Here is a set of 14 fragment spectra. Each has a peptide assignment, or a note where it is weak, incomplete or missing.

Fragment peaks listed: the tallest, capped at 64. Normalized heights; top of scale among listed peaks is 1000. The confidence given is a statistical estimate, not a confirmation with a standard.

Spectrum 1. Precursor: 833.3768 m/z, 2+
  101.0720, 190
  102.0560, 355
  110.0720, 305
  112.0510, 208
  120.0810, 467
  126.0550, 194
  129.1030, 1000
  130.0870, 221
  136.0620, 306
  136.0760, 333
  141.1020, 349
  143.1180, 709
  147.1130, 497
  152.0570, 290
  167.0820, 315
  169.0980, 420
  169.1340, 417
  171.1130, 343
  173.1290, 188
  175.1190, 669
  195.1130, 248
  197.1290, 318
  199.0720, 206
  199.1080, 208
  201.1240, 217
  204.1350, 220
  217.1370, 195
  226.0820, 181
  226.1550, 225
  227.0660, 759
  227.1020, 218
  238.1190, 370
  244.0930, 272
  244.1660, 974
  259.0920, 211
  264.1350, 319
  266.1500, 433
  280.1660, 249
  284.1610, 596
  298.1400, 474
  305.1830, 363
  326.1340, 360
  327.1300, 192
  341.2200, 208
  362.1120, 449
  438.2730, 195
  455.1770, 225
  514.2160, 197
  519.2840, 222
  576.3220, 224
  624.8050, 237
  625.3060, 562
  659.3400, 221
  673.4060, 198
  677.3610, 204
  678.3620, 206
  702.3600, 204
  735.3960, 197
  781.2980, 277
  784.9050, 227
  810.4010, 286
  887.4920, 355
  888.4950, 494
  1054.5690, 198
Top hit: GINSS[Phospho]FAVYQDVTGK
Est. probability: 0.60
Not ruled out: GINS[Phospho]SFAVYQDVTGK (0.30)
Positional isomers that this scan does not fully resolve.
Protein match: Ketol-acid reductoisomerase, mitochondrial (ilv-2, P38674); Protein positions: 218-232
Peak assignments (best match): 101.0720 -> immonium Q, 120.0810 -> immonium F, 129.1030 -> y1-H2O, 130.0870 -> y1-NH3, 136.0760 -> immonium Y, 143.1180 -> a2, 147.1130 -> y1, 171.1130 -> b2, 204.1350 -> y2, 305.1830 -> y3, 519.2840 -> y5, 810.4010 -> y7

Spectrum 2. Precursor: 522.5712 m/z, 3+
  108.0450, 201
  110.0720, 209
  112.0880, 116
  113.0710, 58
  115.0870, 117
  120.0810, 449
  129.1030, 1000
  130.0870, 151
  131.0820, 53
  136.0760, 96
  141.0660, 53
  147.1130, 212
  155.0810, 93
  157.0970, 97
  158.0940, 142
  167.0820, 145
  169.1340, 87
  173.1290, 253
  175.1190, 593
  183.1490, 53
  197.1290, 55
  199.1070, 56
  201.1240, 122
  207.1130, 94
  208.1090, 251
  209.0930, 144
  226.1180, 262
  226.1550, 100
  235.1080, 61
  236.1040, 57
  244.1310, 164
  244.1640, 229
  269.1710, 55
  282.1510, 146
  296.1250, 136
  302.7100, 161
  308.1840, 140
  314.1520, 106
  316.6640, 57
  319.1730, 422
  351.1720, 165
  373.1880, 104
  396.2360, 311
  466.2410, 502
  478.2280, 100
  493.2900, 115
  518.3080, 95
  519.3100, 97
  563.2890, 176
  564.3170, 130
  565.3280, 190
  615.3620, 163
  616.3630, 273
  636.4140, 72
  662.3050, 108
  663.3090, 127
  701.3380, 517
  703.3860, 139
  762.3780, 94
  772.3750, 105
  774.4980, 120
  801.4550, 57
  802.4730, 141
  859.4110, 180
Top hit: DKFSLSASS[Phospho]PFGSR
Est. probability: 0.50
Not ruled out: DKFSLS[Phospho]ASSPFGSR (0.30); DKFSLSAS[Phospho]SPFGSR (0.20)
Positional isomers that this scan does not fully resolve.
Protein match: Uncharacterized protein (NCU05560, Q7S703); Protein positions: 632-645
Peak assignments (best match): 112.0880 -> immonium R-NH3, 120.0810 -> immonium F, 158.0940 -> y1-NH3, 175.1190 -> y1, 226.1180 -> b2-H2O, 244.1310 -> b2, 282.1510 -> y5 2+, 316.6640 -> y6-H3PO4 2+, 319.1730 -> y3, 373.1880 -> b3-H2O, 466.2410 -> y4, 478.2280 -> b4, 563.2890 -> y5

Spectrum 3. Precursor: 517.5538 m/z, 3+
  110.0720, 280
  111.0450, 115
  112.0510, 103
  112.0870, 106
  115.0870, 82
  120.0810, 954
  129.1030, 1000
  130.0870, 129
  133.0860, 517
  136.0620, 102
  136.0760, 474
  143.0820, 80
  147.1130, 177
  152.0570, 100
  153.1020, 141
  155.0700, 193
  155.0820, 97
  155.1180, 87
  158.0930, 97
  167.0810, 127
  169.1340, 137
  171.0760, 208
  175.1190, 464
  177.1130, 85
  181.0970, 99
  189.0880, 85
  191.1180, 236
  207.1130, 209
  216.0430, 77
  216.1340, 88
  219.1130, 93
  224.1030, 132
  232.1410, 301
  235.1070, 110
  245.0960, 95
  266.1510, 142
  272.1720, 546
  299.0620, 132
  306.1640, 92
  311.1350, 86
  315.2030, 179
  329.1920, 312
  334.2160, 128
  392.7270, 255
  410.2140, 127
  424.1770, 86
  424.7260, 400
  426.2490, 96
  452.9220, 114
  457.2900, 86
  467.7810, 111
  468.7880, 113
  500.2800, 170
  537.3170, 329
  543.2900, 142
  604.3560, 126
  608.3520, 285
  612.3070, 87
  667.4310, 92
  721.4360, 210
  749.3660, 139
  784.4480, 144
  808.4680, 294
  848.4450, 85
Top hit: S[Phospho]TAS[Phospho]PVPM[Oxidation]FKPGR
Est. probability: 0.60
Not ruled out: ST[Phospho]AS[Phospho]PVPM[Oxidation]FKPGR (0.35)
Positional isomers that this scan does not fully resolve.
Protein match: Bromo domain-containing protein (NCU02078, Q7SEY6); Protein positions: 258-270
Peak assignments (best match): 112.0870 -> immonium R-NH3, 120.0810 -> immonium F, 158.0930 -> y1-NH3, 171.0760 -> b2-H3PO4, 175.1190 -> y1, 232.1410 -> y2, 329.1920 -> y3, 392.7270 -> y7-CH4SO 2+, 424.7260 -> y7 2+, 457.2900 -> y4, 604.3560 -> y5, 784.4480 -> y7-CH4SO, 848.4450 -> y7

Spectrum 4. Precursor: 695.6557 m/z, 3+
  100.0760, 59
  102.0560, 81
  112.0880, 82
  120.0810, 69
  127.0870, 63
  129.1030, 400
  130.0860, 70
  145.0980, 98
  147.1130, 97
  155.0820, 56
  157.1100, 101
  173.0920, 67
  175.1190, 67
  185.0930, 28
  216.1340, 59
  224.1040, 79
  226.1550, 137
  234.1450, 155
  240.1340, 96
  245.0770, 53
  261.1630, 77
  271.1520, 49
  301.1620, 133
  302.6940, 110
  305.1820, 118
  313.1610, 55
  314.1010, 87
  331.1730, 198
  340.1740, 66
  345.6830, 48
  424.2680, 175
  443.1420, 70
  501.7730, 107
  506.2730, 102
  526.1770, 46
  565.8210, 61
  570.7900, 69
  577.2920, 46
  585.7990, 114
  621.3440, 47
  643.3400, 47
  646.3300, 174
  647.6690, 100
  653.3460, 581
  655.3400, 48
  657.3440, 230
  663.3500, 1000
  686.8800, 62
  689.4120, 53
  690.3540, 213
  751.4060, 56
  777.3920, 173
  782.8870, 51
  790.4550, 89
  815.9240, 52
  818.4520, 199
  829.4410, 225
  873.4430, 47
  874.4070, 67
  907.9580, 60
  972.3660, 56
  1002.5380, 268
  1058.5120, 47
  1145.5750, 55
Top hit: ATS[Phospho]DEEIEKPKSPSPFSR
Est. probability: 0.95
Not ruled out: AT[Phospho]SDEEIEKPKSPSPFSR (0.05)
Positional isomers that this scan does not fully resolve.
Protein match: PH domain-containing protein (NCU00935, Q7SFB2); Protein positions: 479-496; Residues whose order the peaks leave open: A1-T2, I7-E8, P10-K11, P13-S14, P15-S17
Peak assignments (best match): 102.0560 -> immonium E, 112.0880 -> immonium R-NH3, 120.0810 -> immonium F, 145.0980 -> a2, 155.0820 -> b2-H2O, 157.1100 -> y1-H2O, 173.0920 -> b2, 175.1190 -> y1, 345.6830 -> y6 2+, 501.7730 -> y9 2+, 506.2730 -> y4, 565.8210 -> y10 2+, 686.8800 -> y12 2+, 690.3540 -> y6, 751.4060 -> y13 2+, 777.3920 -> y7, 815.9240 -> y14 2+, 873.4430 -> y15 2+, 907.9580 -> y16-H3PO4 2+, 1002.5380 -> y9

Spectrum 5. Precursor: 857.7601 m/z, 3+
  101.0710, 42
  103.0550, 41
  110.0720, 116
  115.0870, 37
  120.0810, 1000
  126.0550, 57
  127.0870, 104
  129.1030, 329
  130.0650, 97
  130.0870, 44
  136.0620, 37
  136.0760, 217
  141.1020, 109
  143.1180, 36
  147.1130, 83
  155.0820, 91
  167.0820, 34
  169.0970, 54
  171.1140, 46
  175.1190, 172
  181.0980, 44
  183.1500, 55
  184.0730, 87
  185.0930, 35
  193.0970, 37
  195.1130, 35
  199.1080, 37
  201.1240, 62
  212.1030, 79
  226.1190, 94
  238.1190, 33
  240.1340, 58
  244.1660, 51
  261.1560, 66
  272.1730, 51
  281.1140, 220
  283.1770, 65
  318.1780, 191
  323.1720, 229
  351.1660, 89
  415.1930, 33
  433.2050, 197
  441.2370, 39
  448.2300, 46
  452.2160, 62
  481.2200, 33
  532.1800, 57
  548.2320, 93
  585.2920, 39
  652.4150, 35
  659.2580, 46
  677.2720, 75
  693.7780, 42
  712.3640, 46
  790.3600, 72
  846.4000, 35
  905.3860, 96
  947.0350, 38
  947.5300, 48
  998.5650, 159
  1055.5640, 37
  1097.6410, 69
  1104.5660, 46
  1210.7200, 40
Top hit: [Gln->pyro-Glu]-QAS[Phospho]VTEPTLENQIVPLKVQEER
Est. probability: 0.70
Not ruled out: [Gln->pyro-Glu]-QASVT[Phospho]EPTLENQIVPLKVQEER (0.20)
Positional isomers that this scan does not fully resolve.
Protein match: C2H2-type domain-containing protein (NCU02994, Q1K941); Protein positions: 1362-1383
Peak assignments (best match): 101.0710 -> immonium Q, 155.0820 -> a2, 175.1190 -> y1, 351.1660 -> b4-H3PO4, 415.1930 -> y3-H2O, 433.2050 -> y3, 452.2160 -> b5-H3PO4, 532.1800 -> b5-H2O, 947.0350 -> y16 2+, 947.5300 -> y16 2+ isotope, 998.5650 -> y8, 1097.6410 -> y9, 1210.7200 -> y10

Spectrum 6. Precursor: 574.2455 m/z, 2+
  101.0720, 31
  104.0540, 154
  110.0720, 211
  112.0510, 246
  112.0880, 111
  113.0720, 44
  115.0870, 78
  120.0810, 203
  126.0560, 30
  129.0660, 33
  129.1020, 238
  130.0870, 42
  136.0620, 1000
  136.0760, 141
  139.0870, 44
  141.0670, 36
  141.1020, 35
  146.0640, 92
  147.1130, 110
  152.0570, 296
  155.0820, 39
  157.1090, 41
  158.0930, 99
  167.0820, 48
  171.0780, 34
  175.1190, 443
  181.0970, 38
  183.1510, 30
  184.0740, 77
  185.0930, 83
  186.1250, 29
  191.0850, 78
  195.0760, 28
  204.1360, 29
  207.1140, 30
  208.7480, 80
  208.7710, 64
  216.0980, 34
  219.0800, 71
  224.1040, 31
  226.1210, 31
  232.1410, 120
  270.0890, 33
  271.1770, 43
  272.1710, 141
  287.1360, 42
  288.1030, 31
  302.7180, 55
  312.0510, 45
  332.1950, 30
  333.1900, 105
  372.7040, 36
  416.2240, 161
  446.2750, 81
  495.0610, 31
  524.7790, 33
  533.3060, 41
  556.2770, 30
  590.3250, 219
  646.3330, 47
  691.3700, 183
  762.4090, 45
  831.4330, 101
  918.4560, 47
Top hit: MSS[Phospho]ATGSLTGR
Est. probability: 0.98
Protein match: Homeobox domain-containing protein (NCU03070, V5IPF0); Protein positions: 421-431; Residues whose order the peaks leave open: M1-S2
Peak assignments: 104.0540 -> immonium M, 112.0880 -> immonium R-NH3, 157.1090 -> y1-H2O, 158.0930 -> y1-NH3, 175.1190 -> y1, 191.0850 -> a2, 219.0800 -> b2, 232.1410 -> y2, 288.1030 -> b3-H3PO4, 333.1900 -> y3, 372.7040 -> y8-H2O 2+, 416.2240 -> y9-H3PO4 2+, 446.2750 -> y4, 533.3060 -> y5, 590.3250 -> y6, 691.3700 -> y7, 762.4090 -> y8, 831.4330 -> y9-H3PO4, 918.4560 -> y10-H3PO4

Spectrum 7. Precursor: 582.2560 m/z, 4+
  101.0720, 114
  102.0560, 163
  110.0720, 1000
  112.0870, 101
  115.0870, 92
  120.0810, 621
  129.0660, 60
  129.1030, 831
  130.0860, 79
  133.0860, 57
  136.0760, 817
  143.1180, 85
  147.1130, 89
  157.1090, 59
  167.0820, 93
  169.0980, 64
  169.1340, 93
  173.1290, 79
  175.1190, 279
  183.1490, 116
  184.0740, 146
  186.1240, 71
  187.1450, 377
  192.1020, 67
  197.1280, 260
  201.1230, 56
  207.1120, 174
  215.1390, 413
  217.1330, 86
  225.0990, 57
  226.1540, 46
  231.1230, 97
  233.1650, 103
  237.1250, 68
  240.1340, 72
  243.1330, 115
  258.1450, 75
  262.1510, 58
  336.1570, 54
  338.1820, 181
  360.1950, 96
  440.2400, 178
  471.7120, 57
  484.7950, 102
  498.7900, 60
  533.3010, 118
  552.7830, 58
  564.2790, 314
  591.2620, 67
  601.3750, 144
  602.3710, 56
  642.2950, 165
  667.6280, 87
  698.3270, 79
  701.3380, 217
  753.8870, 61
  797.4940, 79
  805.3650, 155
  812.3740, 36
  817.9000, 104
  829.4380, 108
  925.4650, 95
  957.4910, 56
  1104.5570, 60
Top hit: KVGFRDDS[Phospho]PSGASHYSDHQR
Est. probability: 0.70
Not ruled out: KVGFRDDSPS[Phospho]GASHYSDHQR (0.10); KVGFRDDSPSGAS[Phospho]HYSDHQR (0.10)
Positional isomers that this scan does not fully resolve.
Protein match: Uncharacterized protein (NCU03433, Q1K5B8); Protein positions: 5-24
Peak assignments (best match): 101.0720 -> immonium Q, 110.0720 -> immonium H, 112.0870 -> immonium R-NH3, 120.0810 -> immonium F, 136.0760 -> immonium Y, 157.1090 -> y1-H2O, 175.1190 -> y1, 440.2400 -> y3, 471.7120 -> y7 2+, 591.2620 -> b16 3+, 642.2950 -> y5, 805.3650 -> y6

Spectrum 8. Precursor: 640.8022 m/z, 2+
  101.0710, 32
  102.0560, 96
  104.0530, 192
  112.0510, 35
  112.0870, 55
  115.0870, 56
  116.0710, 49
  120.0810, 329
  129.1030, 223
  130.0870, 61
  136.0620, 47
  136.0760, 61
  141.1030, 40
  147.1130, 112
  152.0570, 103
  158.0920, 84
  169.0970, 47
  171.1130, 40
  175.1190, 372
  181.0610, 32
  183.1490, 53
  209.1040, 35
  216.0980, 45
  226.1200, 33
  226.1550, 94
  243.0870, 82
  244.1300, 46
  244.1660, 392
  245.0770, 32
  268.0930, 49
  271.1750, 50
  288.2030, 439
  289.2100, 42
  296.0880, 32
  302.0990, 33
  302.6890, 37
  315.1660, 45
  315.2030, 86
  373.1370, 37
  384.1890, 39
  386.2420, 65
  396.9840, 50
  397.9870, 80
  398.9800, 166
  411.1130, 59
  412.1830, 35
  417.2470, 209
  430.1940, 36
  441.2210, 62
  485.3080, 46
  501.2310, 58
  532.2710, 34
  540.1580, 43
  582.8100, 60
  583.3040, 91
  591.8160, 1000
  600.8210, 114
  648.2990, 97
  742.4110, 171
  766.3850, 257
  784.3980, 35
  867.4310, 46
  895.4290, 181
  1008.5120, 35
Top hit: SQS[Phospho]RPLDELR
Est. probability: 0.80
Not ruled out: S[Phospho]QSRPLDELR (0.20)
Positional isomers that this scan does not fully resolve.
Protein match: Uncharacterized protein (NCU04813, Q7S6M2); Protein positions: 532-541
Peak assignments (best match): 101.0710 -> immonium Q, 102.0560 -> immonium E, 112.0870 -> immonium R-NH3, 158.0920 -> y1-NH3, 175.1190 -> y1, 216.0980 -> b2, 245.0770 -> int DE, 271.1750 -> y2-NH3, 288.2030 -> y2, 417.2470 -> y3, 441.2210 -> b4-H3PO4, 532.2710 -> y4, 591.8160 -> precursor-H3PO4 2+, 742.4110 -> y6, 766.3850 -> b7-H3PO4, 895.4290 -> b8-H3PO4, 1008.5120 -> b9-H3PO4

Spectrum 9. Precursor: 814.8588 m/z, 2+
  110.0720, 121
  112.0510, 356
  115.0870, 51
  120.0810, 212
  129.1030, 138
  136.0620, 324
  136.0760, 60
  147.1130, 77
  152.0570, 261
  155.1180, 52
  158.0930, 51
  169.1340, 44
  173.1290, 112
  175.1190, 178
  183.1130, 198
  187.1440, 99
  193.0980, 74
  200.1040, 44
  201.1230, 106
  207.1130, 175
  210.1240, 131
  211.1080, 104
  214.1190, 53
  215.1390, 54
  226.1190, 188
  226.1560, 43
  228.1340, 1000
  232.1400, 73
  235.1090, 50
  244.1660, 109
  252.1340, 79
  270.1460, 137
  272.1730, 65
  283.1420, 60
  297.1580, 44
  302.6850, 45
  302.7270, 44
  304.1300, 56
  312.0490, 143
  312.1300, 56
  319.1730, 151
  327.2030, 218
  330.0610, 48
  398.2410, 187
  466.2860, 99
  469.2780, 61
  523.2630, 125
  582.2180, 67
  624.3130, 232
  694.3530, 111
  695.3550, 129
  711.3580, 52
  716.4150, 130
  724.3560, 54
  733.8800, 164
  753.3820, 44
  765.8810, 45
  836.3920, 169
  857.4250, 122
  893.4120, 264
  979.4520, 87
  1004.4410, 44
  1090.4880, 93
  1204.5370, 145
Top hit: GAVVNS[Phospho]QGPDTGFSGR
Est. probability: 0.99
Protein match: Serine/threonine-protein kinase bur1 (stk-1, Q871M9); Protein positions: 386-401; Residues whose order the peaks leave open: G1-V3, N5-Q7, P9-D10, G12-F13
Peak assignments: 120.0810 -> immonium F, 158.0930 -> y1-NH3, 175.1190 -> y1, 207.1130 -> int FS-CO, 210.1240 -> b3-H2O, 214.1190 -> int VN, 228.1340 -> b3, 232.1400 -> y2, 235.1090 -> int FS, 283.1420 -> int QGP, 319.1730 -> y3, 327.2030 -> b4, 523.2630 -> y5, 624.3130 -> y6, 836.3920 -> y8, 893.4120 -> y9, 1004.4410 -> y10-NH3, 1090.4880 -> y11-H3PO4, 1204.5370 -> y12-H3PO4

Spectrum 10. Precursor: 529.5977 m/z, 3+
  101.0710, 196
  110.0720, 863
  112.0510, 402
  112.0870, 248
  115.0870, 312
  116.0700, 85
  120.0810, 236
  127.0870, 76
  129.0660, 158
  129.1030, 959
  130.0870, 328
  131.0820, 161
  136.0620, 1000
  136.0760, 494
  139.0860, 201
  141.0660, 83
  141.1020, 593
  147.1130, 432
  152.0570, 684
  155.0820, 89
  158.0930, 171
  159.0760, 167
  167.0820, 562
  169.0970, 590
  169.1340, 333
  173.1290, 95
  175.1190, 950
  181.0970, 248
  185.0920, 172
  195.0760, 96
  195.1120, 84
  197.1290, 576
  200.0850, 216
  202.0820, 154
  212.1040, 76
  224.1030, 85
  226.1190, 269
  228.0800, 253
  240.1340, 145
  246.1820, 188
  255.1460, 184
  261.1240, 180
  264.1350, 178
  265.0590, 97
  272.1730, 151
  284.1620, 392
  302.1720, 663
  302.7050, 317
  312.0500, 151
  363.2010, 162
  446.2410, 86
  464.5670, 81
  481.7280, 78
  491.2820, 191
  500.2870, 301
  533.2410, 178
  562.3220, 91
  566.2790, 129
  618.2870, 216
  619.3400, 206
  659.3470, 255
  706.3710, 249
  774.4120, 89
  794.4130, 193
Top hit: KVSGVT[Phospho]ASASGATSGVK
Est. probability: 0.35
Not ruled out: KVSGVTAS[Phospho]ASGATSGVK (0.35); KVS[Phospho]GVTASASGATSGVK (0.15)
Positional isomers that this scan does not fully resolve.
Protein match: Serine/threonine protein kinase (stk-46, V5IPB8); Protein positions: 1331-1347
Peak assignments (best match): 129.1030 -> y1-H2O, 130.0870 -> y1-NH3, 147.1130 -> y1, 246.1820 -> y2, 491.2820 -> y5, 562.3220 -> y6, 619.3400 -> y7, 706.3710 -> y8

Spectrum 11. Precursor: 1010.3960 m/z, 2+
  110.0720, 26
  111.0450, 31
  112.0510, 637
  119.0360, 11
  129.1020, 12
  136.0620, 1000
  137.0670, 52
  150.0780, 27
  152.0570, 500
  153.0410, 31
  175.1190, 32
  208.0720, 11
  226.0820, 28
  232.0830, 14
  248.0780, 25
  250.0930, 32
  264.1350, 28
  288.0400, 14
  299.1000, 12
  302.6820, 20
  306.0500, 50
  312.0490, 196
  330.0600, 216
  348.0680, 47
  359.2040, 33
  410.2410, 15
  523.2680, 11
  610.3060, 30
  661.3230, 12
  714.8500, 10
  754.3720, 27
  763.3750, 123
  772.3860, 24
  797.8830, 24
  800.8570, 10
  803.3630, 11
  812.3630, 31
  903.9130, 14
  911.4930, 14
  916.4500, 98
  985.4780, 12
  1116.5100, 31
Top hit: NDS[Phospho]PPSKMS[Phospho]PGTSTNPSR
Est. probability: 0.90
Protein match: Chromatin-remodeling ATPase INO80 (crf2-1, Q872I5); Protein positions: 449-466; Residues whose order the peaks leave open: N1-S3, P4-S9, P10-T12, S13-N15, P16-S17
Peak assignments: 175.1190 -> y1, 299.1000 -> b3-H3PO4, 359.2040 -> y3, 661.3230 -> y6, 714.8500 -> y14-H3PO4 2+, 763.3750 -> y15-H3PO4 2+, 803.3630 -> y15-H2O 2+, 812.3630 -> y15 2+, 916.4500 -> y9, 985.4780 -> y10-H3PO4, 1116.5100 -> y11-H3PO4

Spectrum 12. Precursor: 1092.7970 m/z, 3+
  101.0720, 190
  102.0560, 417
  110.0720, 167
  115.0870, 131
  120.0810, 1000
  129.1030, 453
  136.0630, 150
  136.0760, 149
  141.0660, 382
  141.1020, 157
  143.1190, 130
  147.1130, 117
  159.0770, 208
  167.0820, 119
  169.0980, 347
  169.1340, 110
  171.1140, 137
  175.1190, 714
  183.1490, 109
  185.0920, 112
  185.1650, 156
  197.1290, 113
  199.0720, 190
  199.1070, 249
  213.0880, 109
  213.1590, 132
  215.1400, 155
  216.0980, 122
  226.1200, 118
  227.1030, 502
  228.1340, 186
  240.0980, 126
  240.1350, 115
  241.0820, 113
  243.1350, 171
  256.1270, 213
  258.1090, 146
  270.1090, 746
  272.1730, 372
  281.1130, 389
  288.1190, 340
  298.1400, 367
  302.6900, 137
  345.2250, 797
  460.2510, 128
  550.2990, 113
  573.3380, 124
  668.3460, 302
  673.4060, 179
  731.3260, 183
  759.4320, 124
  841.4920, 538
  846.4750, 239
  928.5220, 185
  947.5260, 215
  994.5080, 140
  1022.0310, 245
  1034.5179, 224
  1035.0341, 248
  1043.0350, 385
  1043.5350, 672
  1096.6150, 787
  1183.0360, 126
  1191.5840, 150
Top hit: ASELGGSET[Phospho]PDRAQNDDFDDETSSVIDGLR
Est. probability: 0.75
Not ruled out: ASELGGS[Phospho]ETPDRAQNDDFDDETSSVIDGLR (0.10)
Positional isomers that this scan does not fully resolve.
Protein match: Vacuolar assembly protein (NCU05902, Q7S403); Protein positions: 720-749
Peak assignments (best match): 101.0720 -> immonium Q, 102.0560 -> immonium E, 120.0810 -> immonium F, 141.0660 -> b2-H2O, 159.0770 -> b2, 175.1190 -> y1, 228.1340 -> int LGG, 270.1090 -> b3-H2O, 288.1190 -> b3, 345.2250 -> y3, 460.2510 -> y4, 573.3380 -> y5, 731.3260 -> b8, 759.4320 -> y7, 846.4750 -> y8, 947.5260 -> y9, 1183.0360 -> y21 2+, 1191.5840 -> y11

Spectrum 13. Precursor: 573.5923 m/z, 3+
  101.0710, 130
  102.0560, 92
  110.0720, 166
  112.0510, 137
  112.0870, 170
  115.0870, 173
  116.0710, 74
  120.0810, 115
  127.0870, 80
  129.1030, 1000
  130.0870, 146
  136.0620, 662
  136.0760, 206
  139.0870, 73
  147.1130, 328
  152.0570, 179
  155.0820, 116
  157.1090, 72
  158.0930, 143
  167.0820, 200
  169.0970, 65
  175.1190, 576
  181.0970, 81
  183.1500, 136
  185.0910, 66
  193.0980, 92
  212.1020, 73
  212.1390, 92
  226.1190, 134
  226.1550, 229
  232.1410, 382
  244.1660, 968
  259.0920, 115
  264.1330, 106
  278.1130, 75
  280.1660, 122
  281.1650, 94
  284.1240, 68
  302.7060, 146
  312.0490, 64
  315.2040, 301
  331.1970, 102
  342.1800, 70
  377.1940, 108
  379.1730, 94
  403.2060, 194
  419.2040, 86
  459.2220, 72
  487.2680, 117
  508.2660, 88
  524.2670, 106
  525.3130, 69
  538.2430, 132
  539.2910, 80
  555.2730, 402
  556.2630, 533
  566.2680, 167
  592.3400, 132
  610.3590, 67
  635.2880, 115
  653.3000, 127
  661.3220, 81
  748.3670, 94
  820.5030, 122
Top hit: GYRPPSS[Phospho]QISYGGNR
Est. probability: 0.55
Not ruled out: GYRPPS[Phospho]SQISYGGNR (0.30); none of these (0.15)
Positional isomers that this scan does not fully resolve.
Protein match: 1,3-beta-glucan synthase (do, Q7S0A7); Protein positions: 156-170
Peak assignments (best match): 101.0710 -> immonium Q, 112.0870 -> immonium R-NH3, 136.0760 -> immonium Y, 157.1090 -> y1-H2O, 158.0930 -> y1-NH3, 175.1190 -> y1, 193.0980 -> a2, 377.1940 -> b3, 403.2060 -> y4, 566.2680 -> y5, 635.2880 -> y6-H2O, 653.3000 -> y6, 748.3670 -> y7-H2O

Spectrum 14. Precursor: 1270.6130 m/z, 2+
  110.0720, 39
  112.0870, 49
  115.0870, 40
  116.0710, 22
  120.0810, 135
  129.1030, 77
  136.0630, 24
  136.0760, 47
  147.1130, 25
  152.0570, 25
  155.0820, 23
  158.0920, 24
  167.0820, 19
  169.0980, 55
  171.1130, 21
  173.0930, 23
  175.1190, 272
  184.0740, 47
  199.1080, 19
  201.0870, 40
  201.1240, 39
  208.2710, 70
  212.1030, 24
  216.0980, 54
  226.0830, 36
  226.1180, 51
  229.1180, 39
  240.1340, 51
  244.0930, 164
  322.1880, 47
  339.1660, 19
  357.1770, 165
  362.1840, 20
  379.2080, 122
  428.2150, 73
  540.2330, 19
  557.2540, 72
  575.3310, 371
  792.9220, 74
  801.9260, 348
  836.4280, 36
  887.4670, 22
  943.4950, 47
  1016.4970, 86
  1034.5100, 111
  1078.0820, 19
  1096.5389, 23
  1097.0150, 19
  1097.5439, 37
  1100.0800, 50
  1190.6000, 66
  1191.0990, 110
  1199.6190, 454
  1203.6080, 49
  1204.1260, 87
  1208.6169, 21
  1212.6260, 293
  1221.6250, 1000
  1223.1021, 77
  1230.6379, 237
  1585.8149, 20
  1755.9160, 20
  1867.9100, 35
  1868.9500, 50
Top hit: NELAELTS[Phospho]PTLTRPGSMSPVGFR
Est. probability: 0.95
Protein match: Uncharacterized protein (NCU07192, Q1K5V2); Protein positions: 511-533; Residues whose order the peaks leave open: N1-E2, L6-S8, P9-T12, P14-S18, P19-V20
Peak assignments: 112.0870 -> immonium R-NH3, 120.0810 -> immonium F, 155.0820 -> int PG, 158.0920 -> y1-NH3, 171.1130 -> int PT-CO, 173.0930 -> int AE-CO, 175.1190 -> y1, 199.1080 -> int PT, 201.0870 -> int AE, 216.0980 -> a2, 226.0830 -> b2-H2O, 244.0930 -> b2, 322.1880 -> y2, 339.1660 -> b3-H2O, 357.1770 -> b3, 362.1840 -> y3-NH3, 379.2080 -> y3, 428.2150 -> b4, 540.2330 -> b5-NH3, 557.2540 -> b5, 575.3310 -> y5, 792.9220 -> y15-H2O 2+, 801.9260 -> y15 2+, 836.4280 -> y16-H3PO4 2+, 943.4950 -> y18-H3PO4 2+, 1016.4970 -> y10-H2O, 1034.5100 -> y10, 1100.0800 -> y21-H3PO4 2+, 1190.6000 -> y11, 1221.6250 -> precursor-H3PO4 2+, 1585.8149 -> y15-NH3, 1867.9100 -> b18-H3PO4

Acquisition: Sampled organism(s): Neurospora crassa. The peptides come from proteins digested with trypsin. Tandem mass spectra were obtained on Q Exactive.